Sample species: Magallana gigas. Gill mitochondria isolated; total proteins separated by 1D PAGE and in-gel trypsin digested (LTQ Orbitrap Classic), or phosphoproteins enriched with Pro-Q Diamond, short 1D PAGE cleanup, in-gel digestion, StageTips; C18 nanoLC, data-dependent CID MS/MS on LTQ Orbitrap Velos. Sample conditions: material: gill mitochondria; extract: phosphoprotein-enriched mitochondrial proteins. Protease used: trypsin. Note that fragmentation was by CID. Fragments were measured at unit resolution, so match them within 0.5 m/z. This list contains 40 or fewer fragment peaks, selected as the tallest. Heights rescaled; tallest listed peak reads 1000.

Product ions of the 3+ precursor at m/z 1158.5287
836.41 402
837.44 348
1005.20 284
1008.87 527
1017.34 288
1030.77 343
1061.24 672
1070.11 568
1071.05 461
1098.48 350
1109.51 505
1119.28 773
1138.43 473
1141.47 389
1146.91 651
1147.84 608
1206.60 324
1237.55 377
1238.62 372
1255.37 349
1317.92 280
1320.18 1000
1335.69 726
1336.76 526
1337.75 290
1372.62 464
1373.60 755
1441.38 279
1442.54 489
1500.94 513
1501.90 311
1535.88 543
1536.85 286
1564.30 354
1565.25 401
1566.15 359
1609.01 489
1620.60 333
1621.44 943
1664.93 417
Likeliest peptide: KESESC(cam)DC(cam)LQGFQMTHSLGGGTGSGMGTLLISK (confidence 90%)
Modified residues: carbamidomethylation on C6 and carbamidomethylation on C8
Molecular formula: C142H233N41O52S4
Error: -2.5 ppm
Backbone bonds with an ion: 11 of 32
Protein: Tubulin beta chain (CGI_10010163, K1PN21)
Protein's organism: Magallana gigas
Neutral mass: 3472.564 Da
Annotated peaks:
b7: 836.41
y21(2+): 1017.34
b18(2+): 1070.11
b19(2+): 1098.48
b9: 1109.51
y23(2+): 1119.28
b10: 1237.55
y15: 1335.69
y15 13C: 1336.76
y29(2+): 1500.94
y17: 1535.88
y17 13C: 1536.85
b30(2+): 1564.30
y30(2+): 1565.25
y31(2+): 1609.01